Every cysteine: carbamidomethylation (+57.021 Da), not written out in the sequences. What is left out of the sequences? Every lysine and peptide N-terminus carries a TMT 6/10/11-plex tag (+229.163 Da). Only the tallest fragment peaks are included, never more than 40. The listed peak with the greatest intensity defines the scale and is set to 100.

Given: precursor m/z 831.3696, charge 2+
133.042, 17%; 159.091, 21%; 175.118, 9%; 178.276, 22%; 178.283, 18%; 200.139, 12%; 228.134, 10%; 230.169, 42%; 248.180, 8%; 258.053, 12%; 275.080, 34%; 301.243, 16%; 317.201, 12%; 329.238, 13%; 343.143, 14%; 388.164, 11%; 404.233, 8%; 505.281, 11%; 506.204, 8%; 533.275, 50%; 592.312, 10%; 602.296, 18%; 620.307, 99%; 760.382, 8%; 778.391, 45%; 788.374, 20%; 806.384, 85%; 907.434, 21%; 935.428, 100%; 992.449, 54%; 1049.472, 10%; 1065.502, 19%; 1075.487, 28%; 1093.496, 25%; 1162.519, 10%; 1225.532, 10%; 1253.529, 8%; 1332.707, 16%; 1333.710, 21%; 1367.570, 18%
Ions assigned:
- 935.428: b6
- 620.307: b4
- 806.384: b5
- 992.449: b7
- 533.275: b3
- 778.391: a5
- 230.169: intact tag
- 275.080: int(CN)
- 1075.487: b8-18
- 1093.496: b8
- 907.434: a6
- 159.091: immonium W
- 788.374: b5-18
- 1065.502: a8
- 1367.570: b10
- 602.296: b4-18
- 133.042: immonium C(cam)
- 200.139: int(NL-28)
- 317.201: b1
- 505.281: a3
- 388.164: int(CNL)
- 592.312: a4
- 1225.532: a9
- 228.134: int(NL)
- 404.233: b2
- 1253.529: b9
Candidates, best first: {"SSESWEGTCNLY": "firm"}
Mods: only the fixed ones; Intensity explained: 81%; Backbone bonds with an ion: 10 of 11; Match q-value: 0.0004; Protein match: Complement C3 (LOC484960, A0A8C0P4C6); Measured neutral mass: 1660.725 Da; Termini: one end was not made by the enzyme; Residues whose order the peaks leave open: L11-Y12

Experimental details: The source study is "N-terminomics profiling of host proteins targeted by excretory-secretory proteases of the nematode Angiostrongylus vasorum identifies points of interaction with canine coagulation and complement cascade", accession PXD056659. Species listed for the study: Canis lupus familiaris and Angiostrongylus vasorum. Recorded for this sample: material: serum; health: healthy; tmt channels: Angiostrongylus vasorum ESP-treated and PBS control, 5 dogs each; extract: post-polymer N-terminal peptides (TAILS). Peptides were produced with trypsin as the protease. Instrument: Orbitrap Fusion Lumos (fragmentation by HCD).